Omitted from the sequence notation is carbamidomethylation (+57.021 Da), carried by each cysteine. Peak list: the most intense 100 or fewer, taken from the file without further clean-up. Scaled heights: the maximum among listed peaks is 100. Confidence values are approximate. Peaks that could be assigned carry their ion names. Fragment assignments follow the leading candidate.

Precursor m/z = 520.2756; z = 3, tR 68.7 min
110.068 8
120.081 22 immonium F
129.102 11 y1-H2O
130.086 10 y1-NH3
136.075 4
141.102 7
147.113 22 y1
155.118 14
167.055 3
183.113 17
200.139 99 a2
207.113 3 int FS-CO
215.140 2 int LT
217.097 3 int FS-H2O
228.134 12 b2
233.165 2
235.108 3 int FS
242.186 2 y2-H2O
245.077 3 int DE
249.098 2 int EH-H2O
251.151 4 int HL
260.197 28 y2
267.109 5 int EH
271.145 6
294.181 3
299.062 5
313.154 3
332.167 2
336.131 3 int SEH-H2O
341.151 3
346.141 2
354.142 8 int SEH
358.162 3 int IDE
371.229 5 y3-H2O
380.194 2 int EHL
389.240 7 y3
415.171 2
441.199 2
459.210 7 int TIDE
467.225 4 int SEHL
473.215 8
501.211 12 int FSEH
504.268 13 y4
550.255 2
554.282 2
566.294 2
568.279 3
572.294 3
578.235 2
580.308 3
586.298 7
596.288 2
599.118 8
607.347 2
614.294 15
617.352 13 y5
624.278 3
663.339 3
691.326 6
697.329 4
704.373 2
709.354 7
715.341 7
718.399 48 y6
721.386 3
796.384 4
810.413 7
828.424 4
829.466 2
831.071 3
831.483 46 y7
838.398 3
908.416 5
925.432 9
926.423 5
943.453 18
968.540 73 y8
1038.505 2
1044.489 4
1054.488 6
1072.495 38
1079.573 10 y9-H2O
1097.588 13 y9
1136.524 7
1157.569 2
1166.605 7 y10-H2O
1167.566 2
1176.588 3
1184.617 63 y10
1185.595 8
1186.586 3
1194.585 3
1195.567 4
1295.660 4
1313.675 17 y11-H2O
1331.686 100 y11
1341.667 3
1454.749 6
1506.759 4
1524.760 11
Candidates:
- NIFSEHLTIDEIK, 99%
Modified residues: none
Formula: C70H111N17O23
Theoretical neutral mass: 1557.8039 Da
Precursor mass error: +0.7 ppm
Matched intensity: 66%
Bonds covered: 11 of 12
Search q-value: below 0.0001
Taxon: Staphylococcus aureus
Observed mass: 1557.805 Da
Residues whose order the peaks leave open: N1-I2

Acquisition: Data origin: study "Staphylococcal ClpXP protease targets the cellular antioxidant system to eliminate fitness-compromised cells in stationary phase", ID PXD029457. Sample source (organism): Staphylococcus aureus. The study asks how Staphylococcus aureus maintains population fitness in stationary phase after growth with excess glucose, proposing that acetate-induced protein damage triggers ClpXP-dependent cell death by degrading antioxidant capacity. Proteomes of a clpP mutant and wild type were compared in stationary phase, with three biological replicates per group. For digestion, trypsin was used. MS used: Orbitrap Fusion Lumos.